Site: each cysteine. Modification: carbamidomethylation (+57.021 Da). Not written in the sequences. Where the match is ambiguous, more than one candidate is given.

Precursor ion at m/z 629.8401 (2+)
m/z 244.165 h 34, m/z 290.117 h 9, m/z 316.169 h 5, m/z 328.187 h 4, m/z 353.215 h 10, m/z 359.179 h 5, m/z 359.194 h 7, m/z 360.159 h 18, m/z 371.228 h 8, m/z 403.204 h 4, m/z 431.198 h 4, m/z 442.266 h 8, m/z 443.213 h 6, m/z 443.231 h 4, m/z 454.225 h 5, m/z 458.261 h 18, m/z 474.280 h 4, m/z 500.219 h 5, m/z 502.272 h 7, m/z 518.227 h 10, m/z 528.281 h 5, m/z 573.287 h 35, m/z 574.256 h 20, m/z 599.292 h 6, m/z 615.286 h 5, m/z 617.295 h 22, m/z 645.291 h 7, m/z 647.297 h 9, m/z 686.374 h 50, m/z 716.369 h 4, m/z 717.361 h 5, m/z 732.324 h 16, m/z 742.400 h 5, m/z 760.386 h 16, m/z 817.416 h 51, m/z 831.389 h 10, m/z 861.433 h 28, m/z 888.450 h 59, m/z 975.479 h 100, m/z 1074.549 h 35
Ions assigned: 244.165: y2 +PK; 359.194: y3 +D; 458.261: y4 +V; 573.287: y5 +D; 686.374: y6 +L; 817.416: y7 +M; 888.450: y8 +A; 975.479: y9 +S; 1074.549: y10 +V; 371.228: b4; 442.266: b5 +A; 353.215: b4-H2O; 290.117: SAM internal; 316.169: AML internal; 328.187: LDV internal; 360.159: MLD internal; 403.204: SAML internal; 431.198: AMLD internal; 443.213: LDVD internal
Sequence: ALVSAMLDVDPK
Confidence: very strong, 99%
PTMs: none
Chemical formula: C55H95N13O18S
Calculated mass: 1257.6639 Da
Precursor error: +1.4 ppm
Explained intensity: 70%
Bonds covered: 9 of 11
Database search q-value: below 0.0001
Measured neutral mass: 1257.666 Da
Residues whose order the peaks leave open: A1-L2, P11-K12

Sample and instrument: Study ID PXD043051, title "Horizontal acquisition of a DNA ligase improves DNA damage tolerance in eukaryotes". Material from Adineta vaga was analysed. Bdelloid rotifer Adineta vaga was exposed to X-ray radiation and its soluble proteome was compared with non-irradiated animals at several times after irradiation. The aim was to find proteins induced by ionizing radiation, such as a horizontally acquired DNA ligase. Sample conditions: material: whole animal soluble protein extract. Digestion enzyme: trypsin. Acquisition was done on timsTOF Pro.